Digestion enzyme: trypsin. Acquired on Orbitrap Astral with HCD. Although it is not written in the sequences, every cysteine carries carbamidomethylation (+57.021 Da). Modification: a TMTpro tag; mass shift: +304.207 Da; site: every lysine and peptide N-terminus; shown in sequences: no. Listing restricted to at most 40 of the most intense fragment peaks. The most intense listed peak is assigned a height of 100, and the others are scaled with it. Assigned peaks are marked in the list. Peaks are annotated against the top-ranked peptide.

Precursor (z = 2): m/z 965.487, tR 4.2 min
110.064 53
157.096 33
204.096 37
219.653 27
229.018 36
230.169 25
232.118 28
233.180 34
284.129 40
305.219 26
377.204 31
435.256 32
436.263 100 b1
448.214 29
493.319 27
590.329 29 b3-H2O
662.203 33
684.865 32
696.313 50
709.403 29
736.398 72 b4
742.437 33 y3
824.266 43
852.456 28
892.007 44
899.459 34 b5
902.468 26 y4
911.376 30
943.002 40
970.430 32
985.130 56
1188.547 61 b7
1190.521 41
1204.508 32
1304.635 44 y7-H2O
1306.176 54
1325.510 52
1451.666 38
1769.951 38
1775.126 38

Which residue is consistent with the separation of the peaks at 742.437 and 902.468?
The gap is 160.031, which matches cysteine (C) with carbamidomethylation, residue mass 160.031.

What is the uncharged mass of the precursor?
1928.959 Da, where the mass equals 2 times (m/z − 1.00728).

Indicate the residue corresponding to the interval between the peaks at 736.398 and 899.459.
With a residue mass of 163.063, tyrosine (Y) matches the gap of 163.061.

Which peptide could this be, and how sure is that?
1. MTAQYECYQK 99%

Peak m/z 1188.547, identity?
That peak, m/z 1188.547, is b7: the first 7 residues (MTAQYEC), charge 1+.